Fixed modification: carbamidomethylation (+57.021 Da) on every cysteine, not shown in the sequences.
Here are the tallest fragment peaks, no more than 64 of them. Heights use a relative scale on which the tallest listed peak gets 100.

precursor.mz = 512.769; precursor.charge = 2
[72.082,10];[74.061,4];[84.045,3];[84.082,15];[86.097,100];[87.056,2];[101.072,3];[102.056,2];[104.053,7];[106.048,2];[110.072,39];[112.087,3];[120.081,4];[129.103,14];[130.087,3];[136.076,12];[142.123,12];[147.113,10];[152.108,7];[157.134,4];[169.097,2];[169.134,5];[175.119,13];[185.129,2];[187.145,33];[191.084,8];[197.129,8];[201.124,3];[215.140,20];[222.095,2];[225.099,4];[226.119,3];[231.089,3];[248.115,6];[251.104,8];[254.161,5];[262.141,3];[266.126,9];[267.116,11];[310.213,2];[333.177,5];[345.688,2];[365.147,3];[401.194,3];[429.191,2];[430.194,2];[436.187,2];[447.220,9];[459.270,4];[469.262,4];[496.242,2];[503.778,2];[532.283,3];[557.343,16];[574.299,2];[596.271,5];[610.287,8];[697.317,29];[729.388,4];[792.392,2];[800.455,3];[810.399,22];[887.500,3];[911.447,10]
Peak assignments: y(1) 147.113; y(2) 262.141; y(3) 333.177; y(4) 447.220; y(5) 610.287; y(6) 697.317; y(7) 810.399; y(8) 911.447; b(2) 215.140; y(1)-H2O 129.103; y(1)-NH3 130.087; y(4)-NH3 430.194; y(7)-H2O 792.392; b(2)-H2O 197.129; b(3)-H2O 310.213; a(2) 187.145; IS internal 201.124; SY internal 251.104; SYN internal 365.147; SYNA internal 436.187; T immonium 74.061; K-NH3 immonium 84.082; L/I immonium 86.097; N immonium 87.056; Y immonium 136.076
Call: LTISYNADK - secure, 99%
Share of listed intensity explained: 60%
Bond coverage: 8 of 8
Protein match: Oligopeptide-binding protein OppA (oppA2, A0ABY3YZP0)
Protein positions: 382-390
Species: Streptomyces rimosus
Observed mass: 1023.523 Da

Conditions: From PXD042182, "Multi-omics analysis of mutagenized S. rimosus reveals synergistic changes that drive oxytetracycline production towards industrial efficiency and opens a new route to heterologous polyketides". The origin of the sample is Streptomyces rimosus subsp. rimosus. Digestion enzyme: trypsin. Analysis was carried out on Q Exactive HF. Where isotope peaks gave a fragment's charge, it was converted to its singly charged m/z.